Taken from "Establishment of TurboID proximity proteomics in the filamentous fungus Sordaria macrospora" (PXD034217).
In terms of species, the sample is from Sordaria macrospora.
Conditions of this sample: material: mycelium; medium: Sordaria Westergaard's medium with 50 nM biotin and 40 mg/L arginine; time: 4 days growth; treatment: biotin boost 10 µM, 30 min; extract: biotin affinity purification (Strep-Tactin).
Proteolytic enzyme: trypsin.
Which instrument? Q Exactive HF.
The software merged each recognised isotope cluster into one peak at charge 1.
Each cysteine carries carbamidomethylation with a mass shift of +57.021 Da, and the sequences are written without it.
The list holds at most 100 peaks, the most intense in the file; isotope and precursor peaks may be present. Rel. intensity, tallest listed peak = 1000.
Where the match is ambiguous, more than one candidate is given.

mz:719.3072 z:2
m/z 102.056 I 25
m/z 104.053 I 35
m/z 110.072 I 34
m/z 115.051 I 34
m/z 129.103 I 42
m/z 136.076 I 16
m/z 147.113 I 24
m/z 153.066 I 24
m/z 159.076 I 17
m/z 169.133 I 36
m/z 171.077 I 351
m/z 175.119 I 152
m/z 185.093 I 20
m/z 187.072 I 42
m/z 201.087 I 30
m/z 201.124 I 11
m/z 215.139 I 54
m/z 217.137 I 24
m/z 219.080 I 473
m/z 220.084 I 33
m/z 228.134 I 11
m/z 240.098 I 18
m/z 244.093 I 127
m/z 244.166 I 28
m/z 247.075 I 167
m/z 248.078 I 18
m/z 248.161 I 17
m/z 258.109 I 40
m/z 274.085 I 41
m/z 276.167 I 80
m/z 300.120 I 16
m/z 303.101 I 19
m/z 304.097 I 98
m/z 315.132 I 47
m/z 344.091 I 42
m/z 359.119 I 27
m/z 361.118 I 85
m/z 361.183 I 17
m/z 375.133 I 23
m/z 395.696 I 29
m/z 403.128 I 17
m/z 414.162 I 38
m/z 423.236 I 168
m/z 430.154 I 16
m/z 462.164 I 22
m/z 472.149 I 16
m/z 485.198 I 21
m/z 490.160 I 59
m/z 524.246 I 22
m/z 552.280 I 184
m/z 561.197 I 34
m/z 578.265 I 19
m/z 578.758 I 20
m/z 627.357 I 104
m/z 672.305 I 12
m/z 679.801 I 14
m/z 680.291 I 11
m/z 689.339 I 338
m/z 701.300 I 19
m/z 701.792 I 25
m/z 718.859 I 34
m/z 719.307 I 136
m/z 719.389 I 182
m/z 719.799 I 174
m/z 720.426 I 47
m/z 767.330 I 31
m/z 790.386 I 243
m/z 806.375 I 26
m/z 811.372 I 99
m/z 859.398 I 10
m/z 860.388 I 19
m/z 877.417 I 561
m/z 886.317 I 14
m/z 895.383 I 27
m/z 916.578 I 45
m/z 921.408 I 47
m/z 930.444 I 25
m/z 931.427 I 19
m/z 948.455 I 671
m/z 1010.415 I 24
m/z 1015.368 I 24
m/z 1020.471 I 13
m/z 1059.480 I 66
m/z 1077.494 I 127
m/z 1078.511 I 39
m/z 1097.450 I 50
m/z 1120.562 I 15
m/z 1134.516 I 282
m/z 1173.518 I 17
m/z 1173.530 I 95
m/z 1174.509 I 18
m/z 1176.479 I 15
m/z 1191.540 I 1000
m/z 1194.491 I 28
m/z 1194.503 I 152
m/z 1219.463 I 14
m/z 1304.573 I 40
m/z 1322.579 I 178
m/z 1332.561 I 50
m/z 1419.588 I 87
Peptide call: DMGGEASTHEFTR 0.99
Monoisotopic mass: 1436.5990 Da
Error: +0.6 ppm
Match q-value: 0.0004
Residues the ladder does not order: none
Annotated peaks:
m/z 102.056: E immonium
m/z 104.053: M immonium
m/z 110.072: H immonium
m/z 115.051: int(GG)
m/z 159.076: int(AS)
m/z 175.119: y1
m/z 187.072: int(GE)
m/z 201.087: int(EA)
m/z 219.080: a2
m/z 220.084: a2 13C
m/z 240.098: int(GEA-H2O)
m/z 244.093: int(GGE)
m/z 247.075: b2
m/z 248.078: b2 13C
m/z 258.109: int(GEA)
m/z 276.167: y2
m/z 304.097: b3
m/z 315.132: int(GGEA)
m/z 361.118: b4
m/z 375.133: int(MGGE)
m/z 395.696: y6 2+
m/z 423.236: y3
m/z 462.164: a5
m/z 472.149: b5-H2O
m/z 490.160: b5
m/z 552.280: y4
m/z 561.197: b6
m/z 672.305: y5-NH3
m/z 689.339: y5
m/z 719.307: parent 2+
m/z 790.386: y6
m/z 860.388: y7-NH3
m/z 877.417: y7
m/z 930.444: y8-H2O
m/z 931.427: y8-NH3
m/z 948.455: y8
m/z 1059.480: y9-H2O
m/z 1077.494: y9
m/z 1134.516: y10
m/z 1173.530: y11-H2O
m/z 1174.509: y11-NH3
m/z 1191.540: y11
m/z 1304.573: y12-H2O
m/z 1322.579: y12